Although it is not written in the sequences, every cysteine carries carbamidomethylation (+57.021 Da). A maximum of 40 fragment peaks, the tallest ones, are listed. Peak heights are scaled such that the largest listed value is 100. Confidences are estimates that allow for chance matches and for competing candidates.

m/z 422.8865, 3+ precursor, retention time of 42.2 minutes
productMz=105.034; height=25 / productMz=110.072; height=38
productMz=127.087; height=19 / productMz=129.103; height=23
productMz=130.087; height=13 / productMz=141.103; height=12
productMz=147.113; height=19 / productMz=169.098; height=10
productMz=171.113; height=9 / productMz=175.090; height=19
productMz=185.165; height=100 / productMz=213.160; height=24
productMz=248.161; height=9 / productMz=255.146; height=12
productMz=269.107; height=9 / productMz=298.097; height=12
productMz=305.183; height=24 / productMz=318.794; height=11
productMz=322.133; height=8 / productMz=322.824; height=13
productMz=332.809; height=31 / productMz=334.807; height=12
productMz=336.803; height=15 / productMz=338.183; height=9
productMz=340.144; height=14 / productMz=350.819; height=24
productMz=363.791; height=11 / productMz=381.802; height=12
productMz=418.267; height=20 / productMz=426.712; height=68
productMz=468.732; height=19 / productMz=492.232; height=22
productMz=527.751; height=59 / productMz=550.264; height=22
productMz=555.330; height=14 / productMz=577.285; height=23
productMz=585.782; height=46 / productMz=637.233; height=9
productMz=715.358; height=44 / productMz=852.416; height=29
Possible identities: {"LVAMHCHLGTK": "99%"}
Theoretical neutral mass: 1265.6373 Da
Cleavages seen: 10 of 10
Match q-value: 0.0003
Neutral mass: 1265.638 Da
Order not shown by the fragments: none
Fragment assignments: {"Imm-H": 110.072, "y1-H2O+": 129.103, "y1-NH3+": 130.087, "y1+": 147.113, "VA internal": 171.113, "a2+": 185.165, "b2+": 213.160, "y2+": 248.161, "MH internal": 269.107, "HC internal": 298.097, "y3+": 305.183, "AMH internal": 340.144, "y4+": 418.267, "y7++": 426.712, "y8++": 492.232, "y9++": 527.751, "y5+": 555.330, "y10++": 577.285, "y6+": 715.358, "y7+": 852.416}

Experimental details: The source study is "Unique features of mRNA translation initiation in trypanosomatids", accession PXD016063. The study covers Leishmania tarentolae and Trypanosoma cruzi strain CL Brener. The study determines the cryo-EM structure of the 43S pre-initiation complex from Trypanosoma cruzi and compares features with mammals. Mass spectrometry identified the protein composition of purified initiation complexes, including a kinetoplastid-specific DDX60-like helicase. Proteins precipitated with ammonium acetate in methanol, trypsin digested, analysed by nanoLC-MS/MS on a Q Exactive Plus with EASY-nLC 1000. Proteins were subjected to digestion with trypsin.